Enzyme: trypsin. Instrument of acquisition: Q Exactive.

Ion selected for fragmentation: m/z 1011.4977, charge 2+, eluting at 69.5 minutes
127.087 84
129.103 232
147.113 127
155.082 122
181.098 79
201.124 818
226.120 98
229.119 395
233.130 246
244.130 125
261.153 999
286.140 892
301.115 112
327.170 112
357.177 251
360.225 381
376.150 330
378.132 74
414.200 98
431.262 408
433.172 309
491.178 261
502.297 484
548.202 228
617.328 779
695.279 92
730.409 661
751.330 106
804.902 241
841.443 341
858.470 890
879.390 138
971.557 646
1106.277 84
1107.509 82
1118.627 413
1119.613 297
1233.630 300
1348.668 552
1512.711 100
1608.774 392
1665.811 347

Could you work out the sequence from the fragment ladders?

Converting the precursor at m/z 1011.4977 (2+) to neutral mass gives 2020.981 Da.

Start at 19.018 (water plus a proton) and follow the y series from the C-terminus:
y1 147.113: +128.095 = K
y2 261.153: +114.040 = N
y3 360.225: +99.072 = V
y4 431.262: +71.037 = A
y5 502.297: +71.035 = A
y6 617.328: +115.031 = D
y7 730.409: +113.081 = L/I
y8 858.470: +128.061 = Q
y9 971.557: +113.087 = L/I
y10 1118.627: +147.070 = F
y12 1348.668: +230.041 = maybe D + D
y14 1608.774: +260.106 = a gap consistent with L/I + M(+15.99), or P + Y
y15 1665.811: +57.037 = G
Remaining mass between the last y ion and MH+: 356.18 = a gap, not read here

b series from the N-terminal end, starting value H+ (1.007):
b2 229.119: +228.112 = a gap consistent with D + L/I, or E + V, or M + P
b3 286.140: +57.021 = G
b4 357.177: +71.037 = A
b5 414.200: +57.023 = G

The steps fix [228.112]GAG[260.106][230.041]FLQLDAAVNK, where a mass stands for residues that they leave open. Read L as L or I.

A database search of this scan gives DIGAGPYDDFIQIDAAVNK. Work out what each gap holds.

DI weighs 228.111, for the gap of 228.112.
PY weighs 260.116, for the gap of 260.106.
DD weighs 230.054, for the gap of 230.041.
Peptide mass: 2020.974 Da (calculated).

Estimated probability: 0.99
Matched peaks: internal GP-CO = 127.087, y1-H2O = 129.103, y1 = 147.113, internal GP = 155.082, a2 = 201.124, internal AGP = 226.120, b2 = 229.119, y2-NH3 = 244.130, y2 = 261.153, b3 = 286.140, b4 = 357.177, y3 = 360.225, internal PYD = 376.150, internal DDF = 378.132, b5 = 414.200, y4 = 431.262, internal GPYD = 433.172, internal PYDD = 491.178, y5 = 502.297, y6 = 617.328, y7 = 730.409, internal PYDDFI = 751.330, y14++ = 804.902, y8-NH3 = 841.443, y8 = 858.470, y9 = 971.557, y10 = 1118.627, y12 = 1348.668, y14 = 1608.774, y15 = 1665.811